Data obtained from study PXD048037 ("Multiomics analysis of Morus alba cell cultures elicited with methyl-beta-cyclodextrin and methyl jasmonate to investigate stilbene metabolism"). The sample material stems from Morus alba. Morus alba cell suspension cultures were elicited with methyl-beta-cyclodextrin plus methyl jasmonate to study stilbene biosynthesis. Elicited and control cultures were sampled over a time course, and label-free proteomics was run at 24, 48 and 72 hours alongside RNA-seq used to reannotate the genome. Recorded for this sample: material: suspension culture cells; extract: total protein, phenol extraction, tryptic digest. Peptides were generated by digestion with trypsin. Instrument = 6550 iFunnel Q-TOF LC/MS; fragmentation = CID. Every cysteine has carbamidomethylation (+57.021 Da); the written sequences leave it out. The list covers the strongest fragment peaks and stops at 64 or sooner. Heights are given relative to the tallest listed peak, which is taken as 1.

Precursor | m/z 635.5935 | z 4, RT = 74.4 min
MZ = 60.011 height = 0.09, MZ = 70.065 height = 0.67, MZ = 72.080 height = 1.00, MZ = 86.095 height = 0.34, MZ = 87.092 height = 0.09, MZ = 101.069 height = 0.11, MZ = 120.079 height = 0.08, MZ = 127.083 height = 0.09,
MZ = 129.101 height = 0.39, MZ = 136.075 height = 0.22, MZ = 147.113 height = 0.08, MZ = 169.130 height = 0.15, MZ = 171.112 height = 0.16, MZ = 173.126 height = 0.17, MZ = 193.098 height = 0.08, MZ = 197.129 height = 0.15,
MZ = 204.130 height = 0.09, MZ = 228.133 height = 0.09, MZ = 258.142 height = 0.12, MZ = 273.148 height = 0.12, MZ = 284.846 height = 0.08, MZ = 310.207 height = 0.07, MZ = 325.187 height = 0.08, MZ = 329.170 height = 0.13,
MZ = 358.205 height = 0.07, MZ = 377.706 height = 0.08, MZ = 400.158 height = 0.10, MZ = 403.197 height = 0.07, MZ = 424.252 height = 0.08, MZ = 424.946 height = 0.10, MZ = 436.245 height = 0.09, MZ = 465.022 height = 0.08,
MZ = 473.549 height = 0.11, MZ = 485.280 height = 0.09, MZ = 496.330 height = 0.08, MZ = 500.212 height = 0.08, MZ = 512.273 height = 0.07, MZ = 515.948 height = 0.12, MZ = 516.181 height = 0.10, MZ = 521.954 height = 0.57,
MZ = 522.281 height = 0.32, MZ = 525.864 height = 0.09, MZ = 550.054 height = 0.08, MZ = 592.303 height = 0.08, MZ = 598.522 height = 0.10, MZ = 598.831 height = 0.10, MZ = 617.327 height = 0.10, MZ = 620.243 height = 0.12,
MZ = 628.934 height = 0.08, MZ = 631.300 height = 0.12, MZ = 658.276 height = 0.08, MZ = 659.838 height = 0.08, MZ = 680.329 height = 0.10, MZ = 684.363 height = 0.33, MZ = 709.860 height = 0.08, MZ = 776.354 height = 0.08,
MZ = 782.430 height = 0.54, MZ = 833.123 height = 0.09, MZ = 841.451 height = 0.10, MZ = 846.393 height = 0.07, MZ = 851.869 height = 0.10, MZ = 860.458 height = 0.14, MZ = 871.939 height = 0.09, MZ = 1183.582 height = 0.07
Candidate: VASIASQYGVPVIADGGISNSGHIVK 0.90
Elemental formula: C112H183N31O36; Precursor error: +0.3 ppm; Matched intensity: 54%; Cleavages seen: 9 of 25; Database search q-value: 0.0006; From protein: Inosine-5'-monophosphate dehydrogenase (L484_019247, W9RD41); Measured neutral mass: 2538.345 Da
Peak identities: 70.07 = immonium P; 72.08 = immonium V; 86.10 = immonium L/I; 101.07 = immonium Q; 129.10 = y1-H2O+; 136.08 = immonium Y; 147.11 = y1+; 171.11 = b2+; 197.13 = int VP; 228.13 = int GGI; 258.14 = b3+; 424.25 = b5-H2O+; 496.33 = y4+; 521.95 = y16+++; 592.30 = y12++; 684.36 = y14++; 782.43 = y16++; 841.45 = y8+; 860.46 = y18++